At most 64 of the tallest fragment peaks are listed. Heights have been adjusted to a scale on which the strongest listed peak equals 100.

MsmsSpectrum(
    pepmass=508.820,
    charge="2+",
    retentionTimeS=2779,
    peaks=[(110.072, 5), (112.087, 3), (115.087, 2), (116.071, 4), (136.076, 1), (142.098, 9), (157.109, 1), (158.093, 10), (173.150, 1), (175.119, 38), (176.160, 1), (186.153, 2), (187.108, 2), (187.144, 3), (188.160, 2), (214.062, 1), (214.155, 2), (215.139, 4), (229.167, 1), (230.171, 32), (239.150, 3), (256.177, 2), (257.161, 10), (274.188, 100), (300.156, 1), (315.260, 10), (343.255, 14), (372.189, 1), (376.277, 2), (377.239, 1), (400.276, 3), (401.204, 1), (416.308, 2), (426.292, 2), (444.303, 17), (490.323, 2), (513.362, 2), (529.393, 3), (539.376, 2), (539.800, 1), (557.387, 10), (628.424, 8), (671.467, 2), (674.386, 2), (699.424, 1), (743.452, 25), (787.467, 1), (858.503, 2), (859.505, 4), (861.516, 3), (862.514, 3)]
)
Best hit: [TMT6plex]-LTIADVR
Estimated confidence: 70%
Not ruled out: [TMT6plex]-LTLADVR (30%)
I/L variants: identical fragment masses.
Measured neutral mass: 1015.625 Da
Fragment ions (first sequence): y2 = 274.188; y1 = 175.119; intact tag = 230.171; b5 = 743.452; b2 = 444.303; b1 = 343.255; y2-17 = 257.161; a1 = 315.260; b3 = 557.387; y1-17 = 158.093; b4 = 628.424; internal-TI = 215.139; internal-TI-28 = 187.144; imm R-17 = 112.087; a3 = 529.393; b3-18 = 539.376; b2-18 = 426.292; y6 = 674.386; a2 = 416.308; y2-18 = 256.177; y3-17 = 372.189; internal-TIAD = 401.204; internal-IAD = 300.156; y1-18 = 157.109

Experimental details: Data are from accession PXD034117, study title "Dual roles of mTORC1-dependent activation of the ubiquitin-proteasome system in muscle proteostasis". The sample was taken from Mus musculus. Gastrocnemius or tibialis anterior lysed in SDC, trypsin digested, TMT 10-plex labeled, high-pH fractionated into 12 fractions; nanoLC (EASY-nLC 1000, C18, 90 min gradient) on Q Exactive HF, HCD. Sample details: material: skeletal muscle. Peptides were produced with trypsin as the protease. Run on Q Exactive HF.